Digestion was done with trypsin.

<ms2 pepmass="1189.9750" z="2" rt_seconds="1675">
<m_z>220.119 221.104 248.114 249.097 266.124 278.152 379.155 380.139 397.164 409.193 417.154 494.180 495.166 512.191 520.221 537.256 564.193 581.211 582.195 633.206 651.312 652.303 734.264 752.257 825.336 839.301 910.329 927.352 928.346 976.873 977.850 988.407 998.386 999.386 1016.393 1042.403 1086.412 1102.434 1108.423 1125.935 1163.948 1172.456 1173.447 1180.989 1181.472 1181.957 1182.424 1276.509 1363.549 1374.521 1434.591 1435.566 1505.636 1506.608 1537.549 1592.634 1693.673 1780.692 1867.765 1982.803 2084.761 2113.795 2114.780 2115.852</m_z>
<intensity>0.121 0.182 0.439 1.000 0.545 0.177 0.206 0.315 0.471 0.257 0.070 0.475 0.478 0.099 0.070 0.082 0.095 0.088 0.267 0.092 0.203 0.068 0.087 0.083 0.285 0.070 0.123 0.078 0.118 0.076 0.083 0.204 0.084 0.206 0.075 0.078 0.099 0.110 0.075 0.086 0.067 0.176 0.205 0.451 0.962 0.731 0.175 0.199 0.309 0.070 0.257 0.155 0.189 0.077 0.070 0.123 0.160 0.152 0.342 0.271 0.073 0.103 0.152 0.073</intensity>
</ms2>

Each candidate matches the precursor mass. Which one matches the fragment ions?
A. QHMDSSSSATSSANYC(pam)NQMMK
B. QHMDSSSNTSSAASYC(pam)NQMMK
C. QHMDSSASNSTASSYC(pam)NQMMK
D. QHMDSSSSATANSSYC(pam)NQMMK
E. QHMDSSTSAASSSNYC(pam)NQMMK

E, peptide QHMDSSTSAASSSNYC(pam)NQMMK. Matching the b and y ions to the spectrum gives 14 for A, 13 for B, 13 for C, 14 for D and 20 for E.

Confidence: high, 99%
Peak labels:
| m/z | ion |
|---|---|
| 248.114 | b2-H2O+ |
| 249.097 | b2-NH3+ |
| 266.124 | b2+ |
| 278.152 | y2+ |
| 379.155 | b3-H2O+ |
| 380.139 | b3-NH3+ |
| 397.164 | b3+ |
| 409.193 | y3+ |
| 417.154 | int. C(pam)NQ |
| 494.180 | b4-H2O+ |
| 495.166 | b4-NH3+ |
| 512.191 | b4+ |
| 520.221 | y4-NH3+ |
| 537.256 | y4+ |
| 581.211 | b5-H2O+ |
| 582.195 | b5-NH3+ |
| 825.336 | y6+ |
| 927.352 | b9-H2O+ |
| 928.346 | b9-NH3+ |
| 976.873 | b18-H2O++ |
| 988.407 | y7+ |
| 998.386 | b10-H2O+ |
| 999.386 | b10-NH3+ |
| 1016.393 | b10+ |
| 1042.403 | b19-H2O++ |
| 1086.412 | b11-NH3+ |
| 1102.434 | y8+ |
| 1108.423 | b20-NH3++ |
| 1125.935 | y20++ |
| 1172.456 | b12-H2O+ |
| 1173.447 | b12-NH3+ |
| 1180.989 | parent-H2O++ |
| 1181.472 | parent-NH3++ |
| 1276.509 | y10+ |
| 1363.549 | y11+ |
| 1374.521 | b14-NH3+ |
| 1434.591 | y12+ |
| 1505.636 | y13+ |
| 1592.634 | y14+ |
| 1693.673 | y15+ |
| 1867.765 | y17+ |
| 1982.803 | y18+ |
| 2084.761 | b19-NH3+ |
| 2113.795 | y19+ |